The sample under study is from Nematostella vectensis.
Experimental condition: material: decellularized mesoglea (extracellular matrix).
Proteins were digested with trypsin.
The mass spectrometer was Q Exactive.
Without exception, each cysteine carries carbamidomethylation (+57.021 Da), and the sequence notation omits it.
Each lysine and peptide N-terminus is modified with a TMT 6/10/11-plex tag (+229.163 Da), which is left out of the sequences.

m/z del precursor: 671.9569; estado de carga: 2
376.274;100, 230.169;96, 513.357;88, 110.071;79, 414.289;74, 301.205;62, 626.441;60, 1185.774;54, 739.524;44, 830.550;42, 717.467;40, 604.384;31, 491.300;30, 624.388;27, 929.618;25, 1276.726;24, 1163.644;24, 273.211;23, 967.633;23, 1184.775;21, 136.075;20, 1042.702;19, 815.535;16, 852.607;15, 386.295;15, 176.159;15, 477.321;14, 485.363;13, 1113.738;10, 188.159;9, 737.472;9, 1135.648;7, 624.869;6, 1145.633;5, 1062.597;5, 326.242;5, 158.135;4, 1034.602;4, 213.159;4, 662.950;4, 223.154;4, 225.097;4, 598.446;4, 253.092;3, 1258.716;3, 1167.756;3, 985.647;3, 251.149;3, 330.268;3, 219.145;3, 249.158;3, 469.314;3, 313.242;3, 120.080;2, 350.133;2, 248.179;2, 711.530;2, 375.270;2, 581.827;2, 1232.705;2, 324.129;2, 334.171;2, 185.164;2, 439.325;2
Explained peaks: 185.164: int. LV-CO | 213.159: int. LV | 230.169: tag ion | 273.211: a1 | 301.205: b1 | 326.242: int. LVI | 376.274: y1 | 386.295: a2 | 414.289: b2 | 439.325: int. LVIL | 485.363: a3 | 491.300: y2 | 513.357: b3 | 598.446: a4 | 604.384: y3 | 626.441: b4 | 662.950: parent-H2O++ | 711.530: a5 | 717.467: y4 | 739.524: b5 | 830.550: y5 | 852.607: b6 | 929.618: y6 | 967.633: b7 | 1042.702: y7
Peptide: ALVILIDK
Conf.: 99%
PTMs: only the fixed ones | Chemical formula: C58[13C]8H117N11[15N]2O15 | Error: -0.6 ppm | Cleavages seen: 7 of 7 | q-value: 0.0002 | Observed mass: 1341.899 Da | Order not fixed by the main ion series: none